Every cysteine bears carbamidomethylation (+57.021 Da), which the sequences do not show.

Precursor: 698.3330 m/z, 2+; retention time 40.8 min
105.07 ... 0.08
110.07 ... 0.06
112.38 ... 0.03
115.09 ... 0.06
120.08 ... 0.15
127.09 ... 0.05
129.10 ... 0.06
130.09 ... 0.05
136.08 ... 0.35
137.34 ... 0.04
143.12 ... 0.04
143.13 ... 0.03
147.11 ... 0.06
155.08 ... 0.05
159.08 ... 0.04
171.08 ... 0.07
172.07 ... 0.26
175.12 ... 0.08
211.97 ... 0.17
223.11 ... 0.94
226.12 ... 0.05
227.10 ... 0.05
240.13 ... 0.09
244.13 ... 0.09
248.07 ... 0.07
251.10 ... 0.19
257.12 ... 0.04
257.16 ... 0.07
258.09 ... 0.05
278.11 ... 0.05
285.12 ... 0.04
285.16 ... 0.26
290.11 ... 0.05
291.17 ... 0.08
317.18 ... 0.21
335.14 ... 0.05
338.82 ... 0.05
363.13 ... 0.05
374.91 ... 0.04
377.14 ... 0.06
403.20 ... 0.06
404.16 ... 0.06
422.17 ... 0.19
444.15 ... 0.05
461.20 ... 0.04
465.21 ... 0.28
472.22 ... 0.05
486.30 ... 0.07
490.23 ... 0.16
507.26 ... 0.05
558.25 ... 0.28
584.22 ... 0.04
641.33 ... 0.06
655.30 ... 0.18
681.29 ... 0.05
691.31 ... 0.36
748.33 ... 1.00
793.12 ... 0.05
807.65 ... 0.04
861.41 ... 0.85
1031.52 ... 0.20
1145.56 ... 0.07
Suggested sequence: SYNGILGPECGTK (confidence 99%)
Error: +1.0 ppm
Share of listed intensity explained: 66%
Backbone bonds with an ion: 8 of 12
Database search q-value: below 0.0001
Species: Homo sapiens
Cleavage: one end was not made by the enzyme
Residues whose order the peaks leave open: S1-Y2, P8-E9, C10-T12
Ion assignments: 147.11 -> y1, 465.21 -> y4, 691.31 -> y6, 748.33 -> y7, 861.41 -> y8, 1031.52 -> y10, 1145.56 -> y11, 251.10 -> b2, 422.17 -> b4, 129.10 -> y1-18, 130.09 -> y1-17, 507.26 -> y10-18(2+), 404.16 -> b4-18, 223.11 -> a2, 127.09 -> internal GP-28, 155.08 -> internal GP, 159.08 -> internal GT, 172.07 -> internal NG, 227.10 -> internal PE, 278.11 -> internal YN, 285.16 -> internal NGI, 335.14 -> internal YNG, 444.15 -> internal GPEC, 136.08 -> imm Y

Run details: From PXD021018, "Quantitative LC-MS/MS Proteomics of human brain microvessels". Sampled organism(s): Homo sapiens. Sample details: material: brain microvessels; extract: tryptic peptides (FASP). The proteins had been digested by trypsin. The fragmentation method was HCD, and the measurements were made on Q Exactive HF.